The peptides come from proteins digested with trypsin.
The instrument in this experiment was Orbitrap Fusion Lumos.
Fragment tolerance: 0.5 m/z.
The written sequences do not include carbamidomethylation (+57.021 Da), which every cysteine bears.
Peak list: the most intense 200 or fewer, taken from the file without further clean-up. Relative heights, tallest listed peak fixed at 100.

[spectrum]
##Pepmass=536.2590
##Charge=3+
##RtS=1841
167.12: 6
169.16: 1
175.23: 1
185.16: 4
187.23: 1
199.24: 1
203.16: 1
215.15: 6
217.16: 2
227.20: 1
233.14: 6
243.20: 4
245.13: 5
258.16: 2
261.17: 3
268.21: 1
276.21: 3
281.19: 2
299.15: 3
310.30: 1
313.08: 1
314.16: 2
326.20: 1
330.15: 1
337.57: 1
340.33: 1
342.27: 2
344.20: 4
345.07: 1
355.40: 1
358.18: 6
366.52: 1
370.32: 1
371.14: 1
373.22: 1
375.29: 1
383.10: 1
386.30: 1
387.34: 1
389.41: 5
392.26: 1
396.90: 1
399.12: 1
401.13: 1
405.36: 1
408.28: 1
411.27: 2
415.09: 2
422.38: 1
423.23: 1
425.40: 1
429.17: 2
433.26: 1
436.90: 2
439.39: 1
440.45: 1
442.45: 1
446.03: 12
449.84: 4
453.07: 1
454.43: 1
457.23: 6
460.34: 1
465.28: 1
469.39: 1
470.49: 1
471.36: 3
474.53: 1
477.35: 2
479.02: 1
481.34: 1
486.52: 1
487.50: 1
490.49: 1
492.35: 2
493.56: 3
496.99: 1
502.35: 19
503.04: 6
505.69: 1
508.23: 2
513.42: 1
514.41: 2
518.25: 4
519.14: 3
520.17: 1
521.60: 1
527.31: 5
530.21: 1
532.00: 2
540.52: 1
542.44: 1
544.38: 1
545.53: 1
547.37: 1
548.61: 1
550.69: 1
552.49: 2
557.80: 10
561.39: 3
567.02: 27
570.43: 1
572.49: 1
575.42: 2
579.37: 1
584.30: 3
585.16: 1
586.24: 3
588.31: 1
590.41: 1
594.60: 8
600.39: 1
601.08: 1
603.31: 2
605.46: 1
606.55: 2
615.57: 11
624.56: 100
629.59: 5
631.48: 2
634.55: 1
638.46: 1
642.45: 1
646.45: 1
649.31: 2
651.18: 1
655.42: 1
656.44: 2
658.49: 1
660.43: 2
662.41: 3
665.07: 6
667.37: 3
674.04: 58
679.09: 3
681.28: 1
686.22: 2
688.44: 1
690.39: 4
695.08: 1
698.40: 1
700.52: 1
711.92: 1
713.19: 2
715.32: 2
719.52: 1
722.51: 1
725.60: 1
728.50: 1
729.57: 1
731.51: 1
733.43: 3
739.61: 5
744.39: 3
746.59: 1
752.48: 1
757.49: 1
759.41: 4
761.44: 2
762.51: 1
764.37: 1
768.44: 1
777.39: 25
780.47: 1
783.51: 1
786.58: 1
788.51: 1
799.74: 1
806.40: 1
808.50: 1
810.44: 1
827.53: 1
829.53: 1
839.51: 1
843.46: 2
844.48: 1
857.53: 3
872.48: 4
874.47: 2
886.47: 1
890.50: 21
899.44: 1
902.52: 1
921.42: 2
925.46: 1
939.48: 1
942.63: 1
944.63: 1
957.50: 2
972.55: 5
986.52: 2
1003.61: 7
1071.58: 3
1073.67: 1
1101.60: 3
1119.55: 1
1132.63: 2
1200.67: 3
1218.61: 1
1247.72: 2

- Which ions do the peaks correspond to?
  233.14 -> a2 | 243.20 -> b2-H2O | 261.17 -> b2 | 276.21 -> y2 | 342.27 -> b3-H2O | 389.41 -> y6++ | 446.03 -> y7++ | 457.23 -> b4-H2O | 502.35 -> y8++ | 557.80 -> y9-H2O++ | 561.39 -> y4 | 567.02 -> y9++ | 586.24 -> b5-H2O | 615.57 -> y10-H2O++ | 624.56 -> y10++ | 674.04 -> y11++ | 690.39 -> y5 | 739.61 -> y12++ | 777.39 -> y6 | 890.50 -> y7 | 1003.61 -> y8 | 1132.63 -> y9 | 1247.72 -> y10

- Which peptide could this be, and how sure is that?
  {"EMVDELLSEREEK": 0.99}

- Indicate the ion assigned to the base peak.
  mz=624.56; ion=y10++; description=the last 10 residues (DELLSEREEK), charge 2+

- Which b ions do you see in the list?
  b2.